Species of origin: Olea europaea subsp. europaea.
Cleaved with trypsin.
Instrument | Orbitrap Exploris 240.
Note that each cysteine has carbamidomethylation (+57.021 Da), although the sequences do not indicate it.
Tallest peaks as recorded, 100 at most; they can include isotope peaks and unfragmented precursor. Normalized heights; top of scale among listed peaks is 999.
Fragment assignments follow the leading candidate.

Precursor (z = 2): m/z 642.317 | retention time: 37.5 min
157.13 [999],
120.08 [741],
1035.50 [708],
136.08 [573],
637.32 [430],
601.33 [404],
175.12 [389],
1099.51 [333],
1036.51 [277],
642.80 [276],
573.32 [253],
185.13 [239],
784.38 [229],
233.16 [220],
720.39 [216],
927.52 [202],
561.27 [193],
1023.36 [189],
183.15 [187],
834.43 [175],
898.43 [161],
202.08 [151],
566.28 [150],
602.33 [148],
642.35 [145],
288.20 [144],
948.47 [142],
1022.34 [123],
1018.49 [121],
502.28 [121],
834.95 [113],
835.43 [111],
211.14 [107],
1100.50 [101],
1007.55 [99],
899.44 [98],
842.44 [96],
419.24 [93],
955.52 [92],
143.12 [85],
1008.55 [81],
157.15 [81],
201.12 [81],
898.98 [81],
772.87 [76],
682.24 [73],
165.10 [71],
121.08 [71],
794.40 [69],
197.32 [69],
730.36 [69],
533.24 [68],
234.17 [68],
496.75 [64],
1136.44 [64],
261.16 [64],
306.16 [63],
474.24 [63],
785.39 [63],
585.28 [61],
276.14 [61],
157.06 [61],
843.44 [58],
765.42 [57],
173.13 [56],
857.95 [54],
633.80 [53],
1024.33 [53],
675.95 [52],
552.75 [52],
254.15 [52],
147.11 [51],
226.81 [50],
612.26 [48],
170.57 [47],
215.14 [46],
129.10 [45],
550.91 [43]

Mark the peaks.
175.12: y1 | 306.16: y2 | 419.24: y3 | 566.28: y4 | 637.32: y5 | 784.38: y6 | 898.43: y7 | 1099.51: y9 | 185.13: b2 | 502.28: y4-CH4SO | 573.32: y5-CH4SO | 720.39: y6-CH4SO | 834.43: y7-CH4SO | 948.47: y8-CH4SO | 1035.50: y9-CH4SO | 254.15: b3-H2O | 157.13: a2 | 633.80: p-NH3^2 | 120.08: F immonium | 121.08: F immonium M+1 | 785.39: y6 M+1 | 835.43: y7-CH4SO M+1 | 899.44: y7 M+1 | 1036.51: y9-CH4SO M+1

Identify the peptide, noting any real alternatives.
AISNNFAM(ox)LMR
Match confidence: high, 98%

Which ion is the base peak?
Assignment for m/z 157.13: a2, i.e. the first 2 residues (AI), charge 1+, minus CO.

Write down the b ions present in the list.
b2.